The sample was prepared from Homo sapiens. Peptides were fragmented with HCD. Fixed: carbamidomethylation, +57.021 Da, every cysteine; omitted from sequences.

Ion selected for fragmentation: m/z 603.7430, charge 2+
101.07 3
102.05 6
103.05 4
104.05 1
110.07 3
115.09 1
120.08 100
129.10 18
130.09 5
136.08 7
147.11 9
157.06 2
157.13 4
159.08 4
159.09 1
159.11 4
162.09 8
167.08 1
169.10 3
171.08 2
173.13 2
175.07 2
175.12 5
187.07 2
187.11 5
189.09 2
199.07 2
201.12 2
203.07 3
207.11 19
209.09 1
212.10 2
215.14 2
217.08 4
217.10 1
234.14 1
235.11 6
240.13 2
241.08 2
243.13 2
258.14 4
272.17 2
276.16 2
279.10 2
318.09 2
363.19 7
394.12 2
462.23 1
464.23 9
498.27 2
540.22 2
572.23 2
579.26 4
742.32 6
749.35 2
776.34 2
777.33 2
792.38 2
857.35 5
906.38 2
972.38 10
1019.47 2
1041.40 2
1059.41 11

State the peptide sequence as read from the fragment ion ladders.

Precursor (2+) at m/z 603.7430: neutral mass 1205.471 Da.

y ladder as read from the C-terminus, with water plus a proton (19.018) as the base:
y1 147.11: +128.09 = K
y2 276.16: +129.05 = E
y3 363.19: +87.03 = S
y4 464.23: +101.04 = T
y5 579.26: +115.03 = D
y6 742.32: +163.06 = Y
y7 857.35: +115.03 = D
y8 972.38: +115.03 = D
y9 1059.41: +87.03 = S
From the last y ion up to MH+: 147.07 = F

FSDDYDTSEK is the matched peptide, and its calculated mass is 1205.472 Da.

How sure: 0.99
Fragment ions: y1 at 147.11, y2 at 276.16, y3 at 363.19, y4 at 464.23, y5 at 579.26, y6 at 742.32, y7 at 857.35, y8 at 972.38, y9 at 1059.41, b2 at 235.11, y1-H2O at 129.10, y1-NH3 at 130.09, y2-H2O at 258.14, y9-H2O at 1041.40, b2-H2O at 217.10, a2 at 207.11, int(TS-H2O) at 171.08, int(SD-CO) at 175.07, int(TS) at 189.09, int(DT-H2O) at 199.07, int(SD) at 203.07, int(DT) at 217.08, int(DY) at 279.10, int(SDD) at 318.09, int(DDY) at 394.12, immonium E at 102.05, immonium F at 120.08, immonium Y at 136.08